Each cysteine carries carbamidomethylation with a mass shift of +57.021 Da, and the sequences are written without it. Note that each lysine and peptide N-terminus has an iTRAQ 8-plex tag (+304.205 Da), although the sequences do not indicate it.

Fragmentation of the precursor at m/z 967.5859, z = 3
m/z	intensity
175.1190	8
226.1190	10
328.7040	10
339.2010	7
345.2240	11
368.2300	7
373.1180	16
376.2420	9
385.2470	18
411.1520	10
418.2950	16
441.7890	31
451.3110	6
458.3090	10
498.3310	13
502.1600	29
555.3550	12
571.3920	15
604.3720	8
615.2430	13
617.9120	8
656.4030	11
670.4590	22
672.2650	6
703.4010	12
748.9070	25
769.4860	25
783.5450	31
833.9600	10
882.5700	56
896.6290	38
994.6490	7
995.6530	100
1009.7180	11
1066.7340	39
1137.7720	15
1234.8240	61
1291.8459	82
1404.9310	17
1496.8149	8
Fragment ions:
| m/z | ion |
|---|---|
| 995.6530 | b_6 |
| 1291.8459 | y_13 |
| 1234.8240 | y_12 |
| 882.5700 | b_5 |
| 1066.7340 | y_10 |
| 896.6290 | y_8 |
| 441.7890 | b_5^2 |
| 783.5450 | y_7 |
| 502.1600 | internal PDCE |
| 769.4860 | b_4 |
| 748.9070 | b_10^2 |
| 670.4590 | y_6 |
| 385.2470 | b_4^2 |
| 1404.9310 | y_14 |
| 373.1180 | internal PDC |
| 418.2950 | b_1 |
| 571.3920 | y_5 |
| 1137.7720 | y_11 |
| 615.2430 | internal PDCEL |
| 498.3310 | b_6^2 |
| 555.3550 | b_2 |
| 656.4030 | b_3 |
| 345.2240 | y_3 |
| 1009.7180 | y_9 |
| 458.3090 | y_4 |
| 833.9600 | b_12^2 |
| 226.1190 | internal GPA |
| 328.7040 | b_3^2 |
| 376.2420 | b_4-H2O^2 |
| 1496.8149 | b_10 |
| 617.9120 | y_12^2 |
| 175.1190 | y_1 |
| 604.3720 | b_8^2 |
| 339.2010 | internal LGPA |
| 672.2650 | internal PDCELG |
Peptide: LHTLLLPDCELGPAGLLLVILGIR
How sure: secure
Mods: only the fixed ones | Theoretical neutral mass: 2899.7240 Da | Mass error: +4.1 ppm | Share of listed intensity explained: 95% | Bonds covered: 20 of 23 | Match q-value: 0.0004 | Protein match: Uncharacterized protein (PHATRDRAFT_54869, B7G685) | Location: 262-285 | Species: Phaeodactylum tricornutum | Measured neutral mass: 2899.736 Da | Stretches of unproven order: P7-D8, C9-E10, G22-I23

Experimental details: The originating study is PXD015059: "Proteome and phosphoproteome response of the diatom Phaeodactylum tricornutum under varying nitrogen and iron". Sample species: Phaeodactylum tricornutum. The sample was digested using trypsin. Data were collected on LTQ Orbitrap Velos.